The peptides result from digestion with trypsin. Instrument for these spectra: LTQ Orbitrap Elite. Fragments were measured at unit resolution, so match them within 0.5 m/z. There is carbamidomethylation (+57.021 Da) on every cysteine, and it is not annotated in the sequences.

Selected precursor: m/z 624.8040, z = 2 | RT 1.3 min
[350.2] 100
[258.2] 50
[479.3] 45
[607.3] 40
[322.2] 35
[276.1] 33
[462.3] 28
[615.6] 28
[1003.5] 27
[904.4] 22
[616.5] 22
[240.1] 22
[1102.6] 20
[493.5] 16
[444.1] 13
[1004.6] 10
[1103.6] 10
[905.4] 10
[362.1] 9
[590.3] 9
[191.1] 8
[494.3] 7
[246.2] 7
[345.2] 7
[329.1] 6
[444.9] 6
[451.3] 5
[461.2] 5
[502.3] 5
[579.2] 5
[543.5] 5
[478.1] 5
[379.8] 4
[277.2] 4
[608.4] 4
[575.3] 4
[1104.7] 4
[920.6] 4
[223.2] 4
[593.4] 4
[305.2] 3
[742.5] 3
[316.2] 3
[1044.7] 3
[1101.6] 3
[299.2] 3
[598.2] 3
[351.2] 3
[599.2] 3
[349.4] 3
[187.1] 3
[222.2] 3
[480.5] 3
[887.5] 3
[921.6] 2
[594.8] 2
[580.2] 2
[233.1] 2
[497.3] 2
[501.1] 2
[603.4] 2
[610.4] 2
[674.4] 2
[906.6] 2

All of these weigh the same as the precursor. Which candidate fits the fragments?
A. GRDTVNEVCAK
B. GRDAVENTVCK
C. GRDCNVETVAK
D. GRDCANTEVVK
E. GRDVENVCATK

GRDCANTEVVK, listed as D. Compare the matched b and y ions: 5 for A, 5 for B, 6 for C, 11 for D and 6 for E.

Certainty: fairly confident, 95%
Assignments:
| m/z | ion |
|---|---|
| 246.2 | y_2+ |
| 329.1 | b_3+ |
| 345.2 | y_3+ |
| 461.2 | a_4+ |
| 575.3 | y_5+ |
| 615.6 | precursor-H2O++ |
| 674.4 | b_6+ |
| 742.5 | y_7-H2O+ |
| 887.5 | b_8-NH3+ |
| 904.4 | b_8+ |
| 905.4 | b_8+ M+1 |
| 920.6 | y_8+ |
| 921.6 | y_8+ M+1 |
| 1003.5 | b_9+ |
| 1004.6 | b_9+ M+1 |
| 1102.6 | b_10+ |
| 1103.6 | b_10+ M+1 |